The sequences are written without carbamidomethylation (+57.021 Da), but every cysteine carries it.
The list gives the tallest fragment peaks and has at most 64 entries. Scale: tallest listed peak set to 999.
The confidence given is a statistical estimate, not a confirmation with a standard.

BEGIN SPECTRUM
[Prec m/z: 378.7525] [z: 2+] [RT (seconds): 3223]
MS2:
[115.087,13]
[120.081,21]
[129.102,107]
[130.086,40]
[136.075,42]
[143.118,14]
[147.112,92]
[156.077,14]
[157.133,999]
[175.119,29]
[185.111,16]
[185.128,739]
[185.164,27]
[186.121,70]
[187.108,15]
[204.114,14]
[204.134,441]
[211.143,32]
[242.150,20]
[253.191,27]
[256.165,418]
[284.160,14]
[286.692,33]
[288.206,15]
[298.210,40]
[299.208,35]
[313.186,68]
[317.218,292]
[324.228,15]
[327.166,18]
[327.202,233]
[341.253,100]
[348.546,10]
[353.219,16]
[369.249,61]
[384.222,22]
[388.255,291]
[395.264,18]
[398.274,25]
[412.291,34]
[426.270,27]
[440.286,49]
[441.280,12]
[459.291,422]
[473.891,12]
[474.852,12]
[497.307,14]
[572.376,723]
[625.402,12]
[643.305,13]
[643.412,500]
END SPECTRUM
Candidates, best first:
- LALAAIGK - 0.99
Modified residues: none | Theoretical neutral mass: 755.4905 Da | Precursor mass error: -0.1 ppm | Matched intensity: 92% | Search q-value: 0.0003 | Precursor neutral mass: 755.490 Da | Order taken from the database: none
Assigned peaks:
157.133 a2
185.128 b2
572.376 y6
643.412 y7
204.134 y2
459.291 y5
256.165 ALA internal
317.218 y3
388.255 y4
327.202 ALAA internal
129.102 y1-H2O
341.253 a4
147.112 y1
186.121 y2-H2O
313.186 AAIG internal
369.249 b4
440.286 b5
298.210 b3
130.086 y1-NH3
299.208 y3-H2O
412.291 a5
286.692 y6^2
242.150 AIG internal
187.108 y2-NH3

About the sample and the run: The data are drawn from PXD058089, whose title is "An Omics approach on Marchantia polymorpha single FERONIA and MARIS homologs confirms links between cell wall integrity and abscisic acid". The biological source of the sample is Marchantia polymorpha. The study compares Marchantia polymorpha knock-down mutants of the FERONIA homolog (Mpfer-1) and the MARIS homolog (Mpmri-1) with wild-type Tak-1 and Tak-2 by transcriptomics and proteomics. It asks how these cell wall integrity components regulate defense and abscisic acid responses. The sample: run type: fraction series; material: thallus with rhizoids; pooled conditions: Tak-1, Tak-2, Mpfer-1, Mpmri-1; extract: strong cation exchange fractionation; fraction: SCX fraction 5. The proteins had been digested by trypsin. Fragmentation: HCD; instrument: Q Exactive Plus.